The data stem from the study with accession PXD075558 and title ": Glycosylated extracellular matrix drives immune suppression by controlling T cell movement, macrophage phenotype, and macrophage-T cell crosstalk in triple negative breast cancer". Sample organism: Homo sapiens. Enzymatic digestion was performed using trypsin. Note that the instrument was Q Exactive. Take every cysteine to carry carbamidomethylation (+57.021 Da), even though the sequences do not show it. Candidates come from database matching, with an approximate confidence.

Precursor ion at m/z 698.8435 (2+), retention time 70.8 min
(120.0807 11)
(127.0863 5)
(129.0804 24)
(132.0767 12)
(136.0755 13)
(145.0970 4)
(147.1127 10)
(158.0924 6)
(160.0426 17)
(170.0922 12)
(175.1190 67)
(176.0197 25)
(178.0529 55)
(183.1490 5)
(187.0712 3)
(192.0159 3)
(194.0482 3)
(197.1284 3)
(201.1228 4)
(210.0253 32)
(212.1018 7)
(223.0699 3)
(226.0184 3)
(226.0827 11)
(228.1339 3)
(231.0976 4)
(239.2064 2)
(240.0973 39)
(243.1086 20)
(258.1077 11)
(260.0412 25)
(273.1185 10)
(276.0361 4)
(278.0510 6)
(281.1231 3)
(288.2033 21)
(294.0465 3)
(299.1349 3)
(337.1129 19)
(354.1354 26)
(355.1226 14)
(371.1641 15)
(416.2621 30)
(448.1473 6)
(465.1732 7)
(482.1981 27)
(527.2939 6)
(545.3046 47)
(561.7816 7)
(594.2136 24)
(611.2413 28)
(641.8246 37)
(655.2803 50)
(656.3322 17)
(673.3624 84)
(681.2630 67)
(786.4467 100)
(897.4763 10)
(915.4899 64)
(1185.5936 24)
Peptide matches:
#1 [-17.0265]-QQNQELQEQLR (high, 99%)
Modified residues: cyclisation to pyroglutamate on the N-terminus
Molecular formula: C57H93N19O22
Monoisotopic mass: 1395.6743 Da
Precursor error: -1.3 ppm
Matched intensity: 54%
Bonds covered: 8 of 10
Protein: Nuclear mitotic apparatus protein 1 (NUMA1, Q14980)
Location: 1626-1636
Protein's organism: Homo sapiens
Order not fixed by the main ion series: Q1-Q2, N3-Q4
What each peak is: 158.0924 y1-17, 175.1190 y1, 212.1018 a2, 223.0699 b2-17, 240.0973 b2, 243.1086 QN internal, 258.1077 QE internal, 288.2033 y2, 337.1129 b3-17, 371.1641 QNQ internal, 416.2621 y3, 465.1732 b4-17, 482.1981 b4, 527.2939 y4-18, 545.3046 y4, 594.2136 b5-17, 611.2413 b5, 656.3322 y5-17, 673.3624 y5, 786.4467 y6, 897.4763 y7-18, 915.4899 y7